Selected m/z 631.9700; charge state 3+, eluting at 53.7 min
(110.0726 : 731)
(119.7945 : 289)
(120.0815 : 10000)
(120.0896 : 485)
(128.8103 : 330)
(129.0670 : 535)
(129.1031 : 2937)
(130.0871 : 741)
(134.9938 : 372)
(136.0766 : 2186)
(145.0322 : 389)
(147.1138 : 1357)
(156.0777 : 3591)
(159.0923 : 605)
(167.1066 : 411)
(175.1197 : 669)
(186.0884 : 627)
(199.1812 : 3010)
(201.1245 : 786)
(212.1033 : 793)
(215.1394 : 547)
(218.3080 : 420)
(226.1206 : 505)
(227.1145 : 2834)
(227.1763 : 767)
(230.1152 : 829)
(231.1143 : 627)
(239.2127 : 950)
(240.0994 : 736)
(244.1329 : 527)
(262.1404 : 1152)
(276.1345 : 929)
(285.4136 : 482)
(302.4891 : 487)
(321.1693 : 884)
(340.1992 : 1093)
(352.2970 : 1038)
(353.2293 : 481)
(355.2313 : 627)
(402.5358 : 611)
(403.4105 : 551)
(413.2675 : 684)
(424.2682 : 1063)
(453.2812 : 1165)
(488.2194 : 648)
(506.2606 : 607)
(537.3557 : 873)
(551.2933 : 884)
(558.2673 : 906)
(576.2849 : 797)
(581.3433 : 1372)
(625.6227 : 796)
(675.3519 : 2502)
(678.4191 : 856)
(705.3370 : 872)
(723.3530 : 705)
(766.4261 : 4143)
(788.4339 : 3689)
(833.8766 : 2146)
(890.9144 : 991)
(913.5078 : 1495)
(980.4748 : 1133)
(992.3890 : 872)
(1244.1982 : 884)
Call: AGTFQAFEQFGQQLLAH at M+1
Confidence in the match: 50%
Not ruled out: AGTFQAFEQ[Deamidated]FGQQLLAH (40%)
Peak annotations under the best match: 120.0815 -> immonium F; 766.4261 -> y7+; 156.0777 -> y1+; 227.1145 -> y2+; 913.5078 -> y8+; 581.3433 -> y5+; 453.2812 -> y4+; 340.1992 -> y3+; 558.2673 -> b6-H2O+; 705.3370 -> b7-H2O+; 230.1152 -> b3+; 576.2849 -> b6+; 212.1033 -> b3-H2O+; 110.0726 -> immonium H; 723.3530 -> b7+; 488.2194 -> b5-NH3+; 129.0670 -> b2+

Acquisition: Sample: Homo sapiens. The method of fragmentation was HCD.